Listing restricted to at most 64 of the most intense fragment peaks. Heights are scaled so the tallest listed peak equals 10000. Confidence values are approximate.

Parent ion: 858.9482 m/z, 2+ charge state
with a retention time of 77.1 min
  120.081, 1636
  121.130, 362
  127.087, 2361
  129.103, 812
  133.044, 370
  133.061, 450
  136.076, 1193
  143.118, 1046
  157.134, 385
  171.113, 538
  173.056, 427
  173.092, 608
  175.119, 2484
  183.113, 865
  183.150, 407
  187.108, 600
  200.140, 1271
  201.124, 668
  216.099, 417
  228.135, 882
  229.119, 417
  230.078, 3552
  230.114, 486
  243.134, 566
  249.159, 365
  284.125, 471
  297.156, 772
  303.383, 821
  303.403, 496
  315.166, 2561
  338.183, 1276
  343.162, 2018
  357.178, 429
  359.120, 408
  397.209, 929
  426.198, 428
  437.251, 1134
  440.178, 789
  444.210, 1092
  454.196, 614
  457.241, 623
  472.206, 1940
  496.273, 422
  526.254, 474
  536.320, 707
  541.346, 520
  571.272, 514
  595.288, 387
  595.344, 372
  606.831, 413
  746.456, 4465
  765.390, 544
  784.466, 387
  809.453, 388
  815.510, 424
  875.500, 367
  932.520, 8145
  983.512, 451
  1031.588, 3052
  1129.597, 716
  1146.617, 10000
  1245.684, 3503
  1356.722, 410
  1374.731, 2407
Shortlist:
1. DGGIEVDVGEPIVVYR: 99%
Modifications: none | Formula: C76H121N19O26 | Monoisotopic mass: 1715.8730 Da | Precursor error: +5.1 ppm | Explained intensity: 74% | Bonds covered: 13 of 15 | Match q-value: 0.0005 | Source protein: Elongation factor 2 (fusA, Q6LXI2) | Taxon: Methanococcus maripaludis | Observed mass: 1715.882 Da | Order taken from the database: D1-G2, P11-I12
Matched peaks: [(136.076, "imm Y"), (143.118, "int GI-CO"), (171.113, "int GI"), (173.056, "b2"), (175.119, "y1"), (201.124, "int EV-CO"), (228.135, "int GGI"), (229.119, "int EV"), (230.078, "b3"), (243.134, "int IE"), (284.125, "int GEP"), (315.166, "a4"), (338.183, "y2"), (343.162, "b4"), (357.178, "int GGIE"), (397.209, "int GEPI"), (437.251, "y3"), (444.210, "a5"), (454.196, "b5-H2O"), (472.206, "b5"), (536.320, "y4"), (571.272, "b6"), (746.456, "y6"), (875.500, "y7"), (932.520, "y8"), (1031.588, "y9"), (1129.597, "y10-NH3"), (1146.617, "y10"), (1245.684, "y11"), (1356.722, "y12-H2O"), (1374.731, "y12")]

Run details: The sample derives from Methanococcus maripaludis. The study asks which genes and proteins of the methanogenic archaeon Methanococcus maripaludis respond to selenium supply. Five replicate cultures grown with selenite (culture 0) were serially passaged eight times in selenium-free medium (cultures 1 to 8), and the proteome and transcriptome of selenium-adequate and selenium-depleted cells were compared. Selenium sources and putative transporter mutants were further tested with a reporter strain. The sample: strain: JJ (DSM 2067); genome: CP026606; material: cells; medium: McSe medium. Enzymatic digestion was performed using trypsin. Fragment spectra were generated by HCD and measured on Q Exactive.